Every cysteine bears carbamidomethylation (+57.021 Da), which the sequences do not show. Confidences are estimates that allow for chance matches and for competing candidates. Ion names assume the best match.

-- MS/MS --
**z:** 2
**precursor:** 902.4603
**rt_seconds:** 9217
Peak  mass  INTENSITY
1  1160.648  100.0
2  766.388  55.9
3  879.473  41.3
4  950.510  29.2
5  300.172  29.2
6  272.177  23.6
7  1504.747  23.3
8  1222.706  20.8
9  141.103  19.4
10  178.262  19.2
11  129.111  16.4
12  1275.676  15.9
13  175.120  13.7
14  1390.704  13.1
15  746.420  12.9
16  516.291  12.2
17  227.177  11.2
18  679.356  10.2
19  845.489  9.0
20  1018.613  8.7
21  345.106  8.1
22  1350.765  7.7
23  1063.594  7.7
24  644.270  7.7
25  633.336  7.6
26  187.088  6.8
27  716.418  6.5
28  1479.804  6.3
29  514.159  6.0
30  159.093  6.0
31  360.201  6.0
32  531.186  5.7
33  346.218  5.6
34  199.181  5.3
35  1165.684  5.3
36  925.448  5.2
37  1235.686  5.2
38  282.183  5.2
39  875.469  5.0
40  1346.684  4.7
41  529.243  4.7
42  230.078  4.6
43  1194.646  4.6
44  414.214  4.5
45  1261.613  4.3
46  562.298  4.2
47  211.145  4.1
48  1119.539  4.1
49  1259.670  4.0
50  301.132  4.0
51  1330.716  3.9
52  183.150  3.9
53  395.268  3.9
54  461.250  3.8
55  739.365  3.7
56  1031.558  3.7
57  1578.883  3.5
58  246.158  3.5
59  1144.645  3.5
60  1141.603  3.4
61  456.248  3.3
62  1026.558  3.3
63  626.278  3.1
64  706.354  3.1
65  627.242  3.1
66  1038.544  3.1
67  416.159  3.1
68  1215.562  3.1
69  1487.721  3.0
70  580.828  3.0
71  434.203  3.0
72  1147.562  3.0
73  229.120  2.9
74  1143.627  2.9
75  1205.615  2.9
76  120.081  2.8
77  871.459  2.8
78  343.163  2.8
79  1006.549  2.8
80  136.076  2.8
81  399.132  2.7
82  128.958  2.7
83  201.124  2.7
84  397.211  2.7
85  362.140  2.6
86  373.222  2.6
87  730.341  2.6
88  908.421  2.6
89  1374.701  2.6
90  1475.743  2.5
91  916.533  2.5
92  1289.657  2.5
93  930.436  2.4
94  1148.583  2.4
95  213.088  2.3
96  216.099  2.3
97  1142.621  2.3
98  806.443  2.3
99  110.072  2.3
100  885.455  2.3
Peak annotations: 136.076: immonium Y, 159.093: immonium W, 175.120: y1+, 183.150: int. PL-CO, 201.124: int. IS, 211.145: int. PL, 213.088: int. DP, 230.078: int. ND, 246.158: y2+, 272.177: a2+, 282.183: int. PLA, 300.172: b2+, 301.132: int. WN, 345.106: int. NDD, 360.201: y3+, 395.268: int. PLAI, 397.211: int. DPLA, 414.214: b3+, 416.159: int. WND, 434.203: int. YGVN, 516.291: y5+, 529.243: b4+, 531.186: int. WNDD, 580.828: y11++, 627.242: b5-NH3+, 644.270: b5+, 679.356: y6+, 766.388: y7+, 879.473: y8+, 908.421: b8-NH3+, 925.448: b8+, 950.510: y9+, 1063.594: y10+, 1143.627: y11-NH3+, 1160.648: y11+, 1275.676: y12+, 1390.704: y13+, 1487.721: y14-NH3+, 1504.747: y14+
Shortlist:
#1 LWNDDPLAISYGVNAR	99%
Modifications: none
Formula: C81H122N22O25
Cleavages seen: 13 of 15
Protein's organism: Rhizobium etli
Order not shown by the fragments: L1-W2, G12-V13

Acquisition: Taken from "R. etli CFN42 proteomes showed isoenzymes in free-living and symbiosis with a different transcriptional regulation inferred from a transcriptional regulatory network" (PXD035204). Organism of origin: Rhizobium etli CFN 42. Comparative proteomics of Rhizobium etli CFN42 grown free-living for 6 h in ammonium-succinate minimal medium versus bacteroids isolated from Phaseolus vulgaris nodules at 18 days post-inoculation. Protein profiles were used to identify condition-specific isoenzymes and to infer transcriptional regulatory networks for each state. Experimental condition: strain: CFN42; material: bacteroids from root nodules; setting: symbiosis with Phaseolus vulgaris; time: 18 days post-inoculation. Enzyme: trypsin. Mass spectrometer: LTQ. Fragmentation method: HCD.